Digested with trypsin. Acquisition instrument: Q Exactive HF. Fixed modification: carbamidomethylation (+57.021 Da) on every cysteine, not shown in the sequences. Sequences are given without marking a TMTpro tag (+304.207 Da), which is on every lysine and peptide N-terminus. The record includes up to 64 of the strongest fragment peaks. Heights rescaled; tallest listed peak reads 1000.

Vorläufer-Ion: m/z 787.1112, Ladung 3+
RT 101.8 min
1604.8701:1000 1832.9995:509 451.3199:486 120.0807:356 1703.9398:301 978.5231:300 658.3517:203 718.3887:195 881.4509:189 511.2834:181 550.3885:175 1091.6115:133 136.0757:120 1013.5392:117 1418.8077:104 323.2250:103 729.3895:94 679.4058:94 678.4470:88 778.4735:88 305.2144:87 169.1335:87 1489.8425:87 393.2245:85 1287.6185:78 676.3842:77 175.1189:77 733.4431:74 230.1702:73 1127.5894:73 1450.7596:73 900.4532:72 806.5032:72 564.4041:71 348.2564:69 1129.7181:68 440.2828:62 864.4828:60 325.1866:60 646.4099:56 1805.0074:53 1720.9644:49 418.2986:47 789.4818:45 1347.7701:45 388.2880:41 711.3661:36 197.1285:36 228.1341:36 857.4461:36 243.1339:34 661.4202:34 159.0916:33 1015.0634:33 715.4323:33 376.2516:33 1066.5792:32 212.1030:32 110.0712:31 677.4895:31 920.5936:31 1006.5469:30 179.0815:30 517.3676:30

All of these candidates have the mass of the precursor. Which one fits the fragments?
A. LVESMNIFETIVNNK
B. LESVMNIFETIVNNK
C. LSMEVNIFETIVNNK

Result: A, LVESMNIFETIVNNK.

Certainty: 99%
Peak annotations:
ion	m/z
y1	451.32
immonium F	120.08
b6	978.52
b7	1091.61
y3	679.41
y4	778.47
cleaved tag	305.21
b4	733.44
b10-18	1450.76
b5	864.48
b3	646.41
b1	418.30
b4-18	715.43
b2	517.37